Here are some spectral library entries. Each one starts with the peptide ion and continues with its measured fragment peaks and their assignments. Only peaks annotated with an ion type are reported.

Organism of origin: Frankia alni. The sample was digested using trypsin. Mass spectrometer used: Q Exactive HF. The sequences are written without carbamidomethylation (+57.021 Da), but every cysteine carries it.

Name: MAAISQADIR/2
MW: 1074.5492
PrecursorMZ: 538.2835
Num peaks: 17
86.097 64 immonium L/I
101.071 10 immonium Q
104.053 41 immonium M
175.090 57 a_2
175.118 26 y_1
200.103 4 internal-QA
201.124 8 internal-IS
203.085 72 b_2
256.165 8 internal-AAI
274.122 93 b_3
288.202 83 y_2
474.266 8 y_4
602.323 15 y_5
689.358 100 y_6
802.440 34 y_7
873.479 45 y_8
944.516 18 y_9
Assignment confidence: almost certain

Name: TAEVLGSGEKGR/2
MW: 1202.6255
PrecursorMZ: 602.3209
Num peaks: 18
86.097 7 immonium L/I
145.097 29 a_2
173.092 59 b_2
175.119 20 y_1
302.134 59 b_3
373.207 5 a_4
401.203 23 b_4
402.221 16 y_8(2+)
451.755 28 y_9(2+)
507.270 7 y_10-18(2+)
516.277 18 y_10(2+)
546.297 8 y_5
551.795 6 y_11(2+)
633.329 23 y_6
690.354 100 y_7
803.435 77 y_8
902.505 19 y_9
1031.543 9 y_10
Assignment confidence: almost certain

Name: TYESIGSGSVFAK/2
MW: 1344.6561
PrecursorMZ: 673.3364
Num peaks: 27
102.055 6 immonium E
120.081 11 immonium F
129.102 17 y_1-18
130.086 3 y_1-17
136.076 20 immonium Y
147.113 10 y_1
189.086 2 internal-ES-28
199.070 2 internal-ES-18
201.123 6 y_2-17
217.081 3 internal-ES
218.149 8 y_2
237.123 100 a_2
247.109 2 b_2-18
265.118 46 b_2
293.111 6 internal-YE
365.218 15 y_3
380.144 2 internal-YES
394.161 8 b_3
463.180 10 b_4-18
481.191 5 b_4
608.333 7 y_6
695.376 9 y_7
752.393 48 y_8
865.481 11 y_9
952.507 22 y_10
1063.536 6 y_11-18
1081.554 23 y_11
Assignment confidence: almost certain

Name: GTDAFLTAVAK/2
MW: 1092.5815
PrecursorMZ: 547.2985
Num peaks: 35
84.081 15 immonium K-17
86.097 57 immonium L/I
88.040 7 immonium D
120.081 58 immonium F
129.102 34 y_1-18
130.086 13 y_1-17
131.082 71 a_2
141.066 62 b_2-18
147.113 29 y_1
159.076 80 b_2
187.072 14 internal-DA
199.071 9 internal-TD-18
200.140 6 y_2-18
217.082 10 internal-TD
218.150 47 y_2
219.113 9 internal-AF
256.093 94 b_3-18
272.161 10 internal-TAV
274.103 62 b_3
317.148 18 a_4
317.218 28 y_3
327.129 9 b_4-18
334.139 17 internal-DAF
343.197 8 internal-TAVA
345.140 25 b_4
362.206 6 internal-FLT
388.255 26 y_4
433.246 9 internal-AFLT
474.198 8 b_5-18
489.303 62 y_5
538.295 7 precursor-18(2+)
602.388 100 y_6
749.456 83 y_7
820.492 35 y_8
935.519 41 y_9
Assignment confidence: almost certain

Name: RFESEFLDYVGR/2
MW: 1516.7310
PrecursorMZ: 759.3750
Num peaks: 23
120.081 21 immonium F
136.076 39 immonium Y
157.108 9 y_1-18
158.092 5 y_1-17
175.119 42 y_1
201.122 14 internal-LD-28
215.113 6 y_2-17
229.118 7 internal-LD
232.139 6 y_2
433.216 7 b_3
477.237 4 y_4-17
494.272 100 y_4
609.291 6 y_5
649.289 6 b_5
750.368 20 precursor-18(2+)
750.862 95 precursor-17(2+)
869.451 6 y_7
1007.444 7 b_8-17
1024.472 98 b_8
1085.530 15 y_9
1187.535 7 b_9
1343.610 14 b_11
1361.621 18 y_11
Assignment confidence: almost certain